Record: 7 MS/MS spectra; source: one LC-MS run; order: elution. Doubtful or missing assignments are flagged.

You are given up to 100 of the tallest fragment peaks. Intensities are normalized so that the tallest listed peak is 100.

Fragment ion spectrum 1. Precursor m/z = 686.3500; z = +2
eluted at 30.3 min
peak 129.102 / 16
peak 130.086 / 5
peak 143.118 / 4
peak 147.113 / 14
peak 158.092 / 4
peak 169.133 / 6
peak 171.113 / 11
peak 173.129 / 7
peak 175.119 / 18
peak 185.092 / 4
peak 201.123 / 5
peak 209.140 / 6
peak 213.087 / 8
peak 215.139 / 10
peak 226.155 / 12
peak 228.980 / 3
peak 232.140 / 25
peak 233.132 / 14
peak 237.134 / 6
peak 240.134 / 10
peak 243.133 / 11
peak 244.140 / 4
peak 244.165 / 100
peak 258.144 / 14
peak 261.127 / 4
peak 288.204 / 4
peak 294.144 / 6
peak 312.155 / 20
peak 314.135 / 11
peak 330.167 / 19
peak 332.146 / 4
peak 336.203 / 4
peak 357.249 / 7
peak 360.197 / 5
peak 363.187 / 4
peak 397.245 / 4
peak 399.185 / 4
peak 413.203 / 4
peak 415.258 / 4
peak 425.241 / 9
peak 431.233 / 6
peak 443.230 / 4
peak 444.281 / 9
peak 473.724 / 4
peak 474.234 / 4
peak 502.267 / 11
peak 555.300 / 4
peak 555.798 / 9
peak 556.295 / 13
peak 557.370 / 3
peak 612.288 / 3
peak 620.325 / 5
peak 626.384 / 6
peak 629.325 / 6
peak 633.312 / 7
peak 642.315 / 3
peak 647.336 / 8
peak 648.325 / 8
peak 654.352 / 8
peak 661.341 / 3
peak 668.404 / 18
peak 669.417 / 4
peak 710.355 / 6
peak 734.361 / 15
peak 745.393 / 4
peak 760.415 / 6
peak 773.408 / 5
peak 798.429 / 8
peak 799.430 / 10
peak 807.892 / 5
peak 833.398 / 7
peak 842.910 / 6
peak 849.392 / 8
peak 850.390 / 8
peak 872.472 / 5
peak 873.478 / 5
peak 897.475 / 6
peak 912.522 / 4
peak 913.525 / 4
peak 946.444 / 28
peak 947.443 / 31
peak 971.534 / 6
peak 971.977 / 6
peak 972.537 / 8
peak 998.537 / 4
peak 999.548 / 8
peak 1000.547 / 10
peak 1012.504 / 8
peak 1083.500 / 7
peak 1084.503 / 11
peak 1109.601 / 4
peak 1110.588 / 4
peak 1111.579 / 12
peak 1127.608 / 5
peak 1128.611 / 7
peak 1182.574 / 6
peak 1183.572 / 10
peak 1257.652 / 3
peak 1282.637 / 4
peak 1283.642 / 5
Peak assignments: nothing assigned
Peptide candidates: unidentified

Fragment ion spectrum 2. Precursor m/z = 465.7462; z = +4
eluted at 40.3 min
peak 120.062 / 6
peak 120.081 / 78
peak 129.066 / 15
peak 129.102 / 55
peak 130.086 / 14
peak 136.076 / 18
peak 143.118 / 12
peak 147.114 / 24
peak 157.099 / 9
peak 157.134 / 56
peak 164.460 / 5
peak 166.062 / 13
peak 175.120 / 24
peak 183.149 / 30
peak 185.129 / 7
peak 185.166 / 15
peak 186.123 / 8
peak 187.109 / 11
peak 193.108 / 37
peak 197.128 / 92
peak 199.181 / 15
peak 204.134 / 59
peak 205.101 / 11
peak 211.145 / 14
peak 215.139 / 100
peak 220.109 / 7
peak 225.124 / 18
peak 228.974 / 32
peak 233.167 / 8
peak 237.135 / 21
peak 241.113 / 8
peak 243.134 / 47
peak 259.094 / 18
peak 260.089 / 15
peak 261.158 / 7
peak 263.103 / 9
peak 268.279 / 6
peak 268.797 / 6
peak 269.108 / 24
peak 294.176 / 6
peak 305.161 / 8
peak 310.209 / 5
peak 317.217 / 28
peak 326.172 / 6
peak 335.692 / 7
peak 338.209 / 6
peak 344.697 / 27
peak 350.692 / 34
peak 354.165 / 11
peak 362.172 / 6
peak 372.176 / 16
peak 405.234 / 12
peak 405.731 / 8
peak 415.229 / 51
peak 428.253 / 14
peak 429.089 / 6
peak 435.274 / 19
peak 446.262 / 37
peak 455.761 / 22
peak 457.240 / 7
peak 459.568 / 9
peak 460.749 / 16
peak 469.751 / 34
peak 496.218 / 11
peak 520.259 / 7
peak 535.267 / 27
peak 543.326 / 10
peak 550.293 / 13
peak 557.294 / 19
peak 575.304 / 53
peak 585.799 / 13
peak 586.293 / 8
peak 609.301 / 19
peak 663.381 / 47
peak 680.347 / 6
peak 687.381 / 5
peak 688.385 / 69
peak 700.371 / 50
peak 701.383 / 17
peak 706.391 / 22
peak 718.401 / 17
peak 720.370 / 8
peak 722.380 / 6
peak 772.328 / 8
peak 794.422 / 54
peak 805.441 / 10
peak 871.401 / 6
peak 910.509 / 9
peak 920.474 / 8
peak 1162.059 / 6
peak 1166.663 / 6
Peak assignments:
| m/z | ion |
|---|---|
| 147.114 | y1 |
| 261.158 | y2 |
| 415.229 | y4 |
| 543.326 | y5 |
| 706.391 | y6 |
| 805.441 | y7 |
| 920.474 | y8 |
| 460.749 | y8 2+ |
| 720.370 | y13 2+ |
| 185.129 | b2 |
| 680.347 | b7 |
| 129.102 | y1-H2O |
| 130.086 | y1-NH3 |
| 157.134 | a2 |
| 120.081 | imm(F) |
| 136.076 | imm(Y) |
Peptide candidates:
#1 AIVHSGDLFDVYKPGNK (prob. 98%)

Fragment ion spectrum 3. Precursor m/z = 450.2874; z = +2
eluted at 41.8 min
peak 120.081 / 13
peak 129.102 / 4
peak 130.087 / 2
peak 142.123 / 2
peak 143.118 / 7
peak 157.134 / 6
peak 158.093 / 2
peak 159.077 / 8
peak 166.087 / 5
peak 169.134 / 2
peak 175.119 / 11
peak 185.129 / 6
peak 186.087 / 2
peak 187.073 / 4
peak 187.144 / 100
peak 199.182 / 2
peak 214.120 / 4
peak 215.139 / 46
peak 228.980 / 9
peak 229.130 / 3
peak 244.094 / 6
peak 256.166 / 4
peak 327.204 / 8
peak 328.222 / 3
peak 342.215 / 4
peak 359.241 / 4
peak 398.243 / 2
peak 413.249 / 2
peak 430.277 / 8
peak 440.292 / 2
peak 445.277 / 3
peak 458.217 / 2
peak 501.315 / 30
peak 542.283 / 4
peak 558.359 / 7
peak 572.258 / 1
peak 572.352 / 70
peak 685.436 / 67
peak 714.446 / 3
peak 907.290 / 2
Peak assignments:
| m/z | ion |
|---|---|
| 175.119 | y1 |
| 359.241 | y3 |
| 430.277 | y4 |
| 501.315 | y5 |
| 572.352 | y6 |
| 685.436 | y7 |
| 215.139 | b2 |
| 328.222 | b3 |
| 158.093 | y1-NH3 |
| 229.130 | y2-NH3 |
| 342.215 | y3-NH3 |
| 413.249 | y4-NH3 |
| 187.144 | a2 |
| 157.134 | internal IA-CO |
| 185.129 | internal IA |
| 214.120 | internal AAA |
| 256.166 | internal IAA |
| 327.204 | internal IAAA |
Peptide candidates:
#1 TLIAAALAR (prob. 95%)

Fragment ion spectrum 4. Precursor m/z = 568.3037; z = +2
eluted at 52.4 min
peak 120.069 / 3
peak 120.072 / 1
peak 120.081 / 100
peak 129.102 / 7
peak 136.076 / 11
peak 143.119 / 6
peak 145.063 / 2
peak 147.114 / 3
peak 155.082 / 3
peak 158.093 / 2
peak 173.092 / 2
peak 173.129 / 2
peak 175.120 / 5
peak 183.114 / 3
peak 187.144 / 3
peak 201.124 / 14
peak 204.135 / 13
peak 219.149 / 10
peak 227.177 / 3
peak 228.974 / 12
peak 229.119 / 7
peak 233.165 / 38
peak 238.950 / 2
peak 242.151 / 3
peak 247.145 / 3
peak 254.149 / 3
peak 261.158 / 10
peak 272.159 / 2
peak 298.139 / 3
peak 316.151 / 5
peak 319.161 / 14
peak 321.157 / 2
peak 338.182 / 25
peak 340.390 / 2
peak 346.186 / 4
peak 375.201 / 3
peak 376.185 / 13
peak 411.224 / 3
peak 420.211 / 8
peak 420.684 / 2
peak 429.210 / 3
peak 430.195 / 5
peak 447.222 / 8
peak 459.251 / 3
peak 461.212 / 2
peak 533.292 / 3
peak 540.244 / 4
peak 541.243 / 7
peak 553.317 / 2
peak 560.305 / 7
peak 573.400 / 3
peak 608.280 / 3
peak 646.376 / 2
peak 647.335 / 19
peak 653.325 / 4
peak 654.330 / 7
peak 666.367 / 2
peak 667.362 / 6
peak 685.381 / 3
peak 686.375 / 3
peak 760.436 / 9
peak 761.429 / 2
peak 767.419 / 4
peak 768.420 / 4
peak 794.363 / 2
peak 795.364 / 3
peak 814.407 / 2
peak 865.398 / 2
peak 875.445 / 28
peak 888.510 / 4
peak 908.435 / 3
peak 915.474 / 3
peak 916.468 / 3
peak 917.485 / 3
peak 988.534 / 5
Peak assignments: nothing assigned
Peptide candidates: unidentified

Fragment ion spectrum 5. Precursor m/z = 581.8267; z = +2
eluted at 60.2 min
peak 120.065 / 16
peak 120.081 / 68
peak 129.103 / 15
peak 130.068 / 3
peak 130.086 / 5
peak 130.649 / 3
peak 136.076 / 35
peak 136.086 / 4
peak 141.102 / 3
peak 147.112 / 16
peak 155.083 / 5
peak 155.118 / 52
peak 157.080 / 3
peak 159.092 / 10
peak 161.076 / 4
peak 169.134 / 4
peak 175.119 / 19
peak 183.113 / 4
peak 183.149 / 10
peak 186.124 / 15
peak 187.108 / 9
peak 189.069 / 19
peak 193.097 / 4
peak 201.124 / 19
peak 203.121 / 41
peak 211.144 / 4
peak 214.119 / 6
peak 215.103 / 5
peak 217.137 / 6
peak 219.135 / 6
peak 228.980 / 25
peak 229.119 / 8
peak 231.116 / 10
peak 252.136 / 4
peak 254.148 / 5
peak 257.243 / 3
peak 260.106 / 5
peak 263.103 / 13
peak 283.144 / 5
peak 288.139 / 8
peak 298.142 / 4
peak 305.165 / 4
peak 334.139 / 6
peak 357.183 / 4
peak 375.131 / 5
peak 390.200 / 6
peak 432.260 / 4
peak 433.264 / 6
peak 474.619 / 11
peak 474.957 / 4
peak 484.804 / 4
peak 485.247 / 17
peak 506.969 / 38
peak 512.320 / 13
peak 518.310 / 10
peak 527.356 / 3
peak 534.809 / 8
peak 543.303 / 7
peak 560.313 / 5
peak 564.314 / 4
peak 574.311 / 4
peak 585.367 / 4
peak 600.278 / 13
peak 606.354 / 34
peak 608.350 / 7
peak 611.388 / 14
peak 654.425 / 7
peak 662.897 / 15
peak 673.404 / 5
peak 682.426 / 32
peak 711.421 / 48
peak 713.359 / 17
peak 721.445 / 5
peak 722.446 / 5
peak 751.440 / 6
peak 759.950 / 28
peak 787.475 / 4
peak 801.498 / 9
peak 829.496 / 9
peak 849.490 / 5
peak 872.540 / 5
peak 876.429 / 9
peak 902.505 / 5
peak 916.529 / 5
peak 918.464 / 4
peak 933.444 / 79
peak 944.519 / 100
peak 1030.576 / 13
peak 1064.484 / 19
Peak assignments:
| m/z | ion |
|---|---|
| 120.065 | y1 |
| 219.135 | y2 |
| 512.320 | b4 |
| 611.388 | b5 |
| 682.426 | b6 |
| 829.496 | b7 |
| 944.519 | b8 |
| 201.124 | y2-H2O |
| 801.498 | a7 |
| 916.529 | a8 |
| 334.139 | internal AFD |
| 120.081 | imm(F) |
Peptide candidates:
#1 RLLEVAFDVT (prob. 85%)

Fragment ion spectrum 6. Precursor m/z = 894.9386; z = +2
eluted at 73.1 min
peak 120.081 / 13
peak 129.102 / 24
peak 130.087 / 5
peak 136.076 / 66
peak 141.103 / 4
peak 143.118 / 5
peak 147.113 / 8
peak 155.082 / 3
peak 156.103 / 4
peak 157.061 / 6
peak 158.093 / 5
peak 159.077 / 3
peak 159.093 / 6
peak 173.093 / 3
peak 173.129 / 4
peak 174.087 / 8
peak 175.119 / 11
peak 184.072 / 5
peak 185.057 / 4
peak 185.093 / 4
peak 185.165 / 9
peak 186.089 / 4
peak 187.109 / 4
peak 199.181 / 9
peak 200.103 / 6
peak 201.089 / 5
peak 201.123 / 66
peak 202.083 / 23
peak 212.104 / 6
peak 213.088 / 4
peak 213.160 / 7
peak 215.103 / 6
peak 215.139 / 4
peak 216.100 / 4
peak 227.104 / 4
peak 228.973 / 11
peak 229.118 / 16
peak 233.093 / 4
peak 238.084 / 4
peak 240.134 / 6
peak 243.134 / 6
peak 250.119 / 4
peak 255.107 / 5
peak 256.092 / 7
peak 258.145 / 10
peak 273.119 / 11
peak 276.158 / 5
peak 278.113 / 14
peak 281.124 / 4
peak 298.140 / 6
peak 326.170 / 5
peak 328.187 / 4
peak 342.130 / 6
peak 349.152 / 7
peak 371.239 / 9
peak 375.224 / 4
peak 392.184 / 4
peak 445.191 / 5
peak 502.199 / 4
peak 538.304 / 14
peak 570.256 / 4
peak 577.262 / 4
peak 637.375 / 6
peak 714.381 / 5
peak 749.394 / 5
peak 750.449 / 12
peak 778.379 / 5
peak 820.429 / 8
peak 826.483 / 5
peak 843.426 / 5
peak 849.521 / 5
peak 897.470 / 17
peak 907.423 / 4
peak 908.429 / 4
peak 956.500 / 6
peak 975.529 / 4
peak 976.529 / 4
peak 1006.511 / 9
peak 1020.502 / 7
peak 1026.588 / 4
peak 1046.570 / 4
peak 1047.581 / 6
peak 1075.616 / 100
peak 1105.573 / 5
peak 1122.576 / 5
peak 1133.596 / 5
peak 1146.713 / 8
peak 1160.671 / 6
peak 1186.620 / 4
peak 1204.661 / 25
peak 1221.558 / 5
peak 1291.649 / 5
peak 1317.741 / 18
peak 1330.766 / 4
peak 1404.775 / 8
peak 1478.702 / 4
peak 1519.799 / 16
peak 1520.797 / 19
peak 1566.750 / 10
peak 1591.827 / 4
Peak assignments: nothing assigned
Peptide candidates: no peptide assigned

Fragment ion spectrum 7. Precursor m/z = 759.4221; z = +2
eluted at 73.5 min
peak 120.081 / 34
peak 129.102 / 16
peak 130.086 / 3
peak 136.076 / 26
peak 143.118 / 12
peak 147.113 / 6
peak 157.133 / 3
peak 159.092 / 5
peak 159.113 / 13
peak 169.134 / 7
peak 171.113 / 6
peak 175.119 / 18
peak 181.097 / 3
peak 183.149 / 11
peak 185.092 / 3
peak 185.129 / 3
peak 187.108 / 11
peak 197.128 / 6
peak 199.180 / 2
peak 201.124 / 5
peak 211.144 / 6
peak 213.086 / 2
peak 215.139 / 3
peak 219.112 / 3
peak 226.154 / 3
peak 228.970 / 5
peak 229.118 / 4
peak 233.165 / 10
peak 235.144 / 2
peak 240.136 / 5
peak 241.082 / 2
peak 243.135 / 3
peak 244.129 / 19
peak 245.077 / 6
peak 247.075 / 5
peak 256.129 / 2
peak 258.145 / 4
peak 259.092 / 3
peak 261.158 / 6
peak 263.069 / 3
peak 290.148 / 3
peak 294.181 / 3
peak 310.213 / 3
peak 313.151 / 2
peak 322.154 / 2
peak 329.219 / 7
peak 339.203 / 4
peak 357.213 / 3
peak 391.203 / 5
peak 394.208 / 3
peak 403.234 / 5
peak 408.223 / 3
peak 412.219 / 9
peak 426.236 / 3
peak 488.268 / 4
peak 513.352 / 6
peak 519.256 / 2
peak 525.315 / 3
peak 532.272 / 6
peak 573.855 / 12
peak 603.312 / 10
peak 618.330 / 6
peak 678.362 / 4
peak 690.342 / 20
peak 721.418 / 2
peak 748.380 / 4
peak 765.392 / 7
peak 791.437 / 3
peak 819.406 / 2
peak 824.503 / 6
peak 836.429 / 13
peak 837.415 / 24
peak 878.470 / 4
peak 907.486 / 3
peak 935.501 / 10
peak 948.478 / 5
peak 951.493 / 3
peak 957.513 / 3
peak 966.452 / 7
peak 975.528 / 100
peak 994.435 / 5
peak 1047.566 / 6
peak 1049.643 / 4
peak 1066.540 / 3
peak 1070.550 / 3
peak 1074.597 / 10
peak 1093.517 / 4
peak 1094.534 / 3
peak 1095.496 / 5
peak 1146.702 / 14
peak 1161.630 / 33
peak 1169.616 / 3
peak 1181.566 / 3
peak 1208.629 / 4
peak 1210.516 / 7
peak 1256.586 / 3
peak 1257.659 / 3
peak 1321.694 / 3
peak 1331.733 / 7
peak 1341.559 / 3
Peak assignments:
| m/z | ion |
|---|---|
| 175.119 | y1 |
| 290.148 | y2 |
| 403.234 | y3 |
| 975.528 | y8 |
| 488.268 | y8 2+ |
| 1074.597 | y9 |
| 1331.733 | y11 |
| 187.108 | b2 |
| 957.513 | y8-H2O |
| 426.236 | b4-H2O |
| 159.113 | a2 |
| 339.203 | internal EKV-H2O |
| 357.213 | internal EKV |
Peptide candidates:
#1 VSEKVKAIEMIDR (prob. 55%)
Probably mixed in: KFNEVFAVMDEEFSAELDR, 3+, precursor 759.36. Ions: b4 519.256, y4 532.272, y5 603.312, y6 690.342, b6 765.392, b7 836.429, y7 837.415, b8 935.501, y8 966.452, b9 1066.540, y9 1095.496, b10 1181.566, y10 1210.516, y11 1341.559

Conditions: Conditions of this sample: organism: Metallosphaera javensis; material: whole cells; treatment: none (host monoculture). Proteolysis: trypsin. Measured on Orbitrap Exploris 480 (HCD).